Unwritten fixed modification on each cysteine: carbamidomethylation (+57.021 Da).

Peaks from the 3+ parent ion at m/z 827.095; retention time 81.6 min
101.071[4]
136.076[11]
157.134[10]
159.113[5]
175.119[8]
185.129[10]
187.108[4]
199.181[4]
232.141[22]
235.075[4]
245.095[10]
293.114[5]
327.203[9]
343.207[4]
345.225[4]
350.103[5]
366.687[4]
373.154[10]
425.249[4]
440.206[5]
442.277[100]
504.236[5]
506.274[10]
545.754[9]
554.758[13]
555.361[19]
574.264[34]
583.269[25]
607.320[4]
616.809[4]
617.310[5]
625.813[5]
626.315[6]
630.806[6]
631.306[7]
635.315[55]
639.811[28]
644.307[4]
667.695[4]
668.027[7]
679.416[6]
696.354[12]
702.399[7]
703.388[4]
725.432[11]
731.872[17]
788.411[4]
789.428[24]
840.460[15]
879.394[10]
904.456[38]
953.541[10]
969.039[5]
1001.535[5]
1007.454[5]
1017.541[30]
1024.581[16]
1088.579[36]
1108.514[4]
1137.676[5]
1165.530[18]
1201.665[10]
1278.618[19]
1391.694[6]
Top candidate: RSVYEPM(ox)QTGLIAIDSM(ox)IPIGR
Assignment confidence: 0.99
Bond coverage: 19 of 21; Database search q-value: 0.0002; Organism: Marchantia polymorpha; Measured neutral mass: 2478.263 Da
Peak assignments: y4 = 442.277, b5 = 635.315, y8 = 904.456, y10 = 1088.579, b10-H2O++ = 574.264, y9 = 1017.541, b11++ = 639.811, b10++ = 583.269, y7 = 789.428, y2 = 232.141, b11 = 1278.618, y5 = 555.361, b10 = 1165.530, b13++ = 731.872, y10-CH4SO = 1024.581, y8-CH4SO = 840.460, b9++ = 554.758, b12++ = 696.354, y7-CH4SO = 725.432, imm Y = 136.076, b4 = 506.274, y9-CH4SO = 953.541, internal-IA-CO = 157.134, internal-PM(ox)Q = 373.154, internal-PM(ox) = 245.095, b7 = 879.394, internal-IA = 185.129, y11 = 1201.665, b9-H2O++ = 545.754, y1 = 175.119, y6 = 702.399, b11-H2O++ 13C = 631.306, b11-H2O++ = 630.806, b12 = 1391.694, internal-YE = 293.114, b8 = 1007.454, internal-SV-CO = 159.113, b5-H2O = 617.310, internal-DSM(ox) = 350.103, b7++ = 440.206, b8++ = 504.236, y4-NH3 = 425.249, a5 = 607.320, b9 = 1108.514, internal-PM(ox)QTGL = 644.307, b3 = 343.207, b14++ = 788.411, internal-SV = 187.108, b6++ = 366.687, internal-SM(ox) = 235.075, y3 = 345.225, imm Q = 101.071

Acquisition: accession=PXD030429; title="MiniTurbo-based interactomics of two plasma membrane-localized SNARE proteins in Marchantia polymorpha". The analysed material came from Marchantia polymorpha. Peptides were produced with trypsin as the protease. Instrument = Q Exactive; fragmentation = HCD.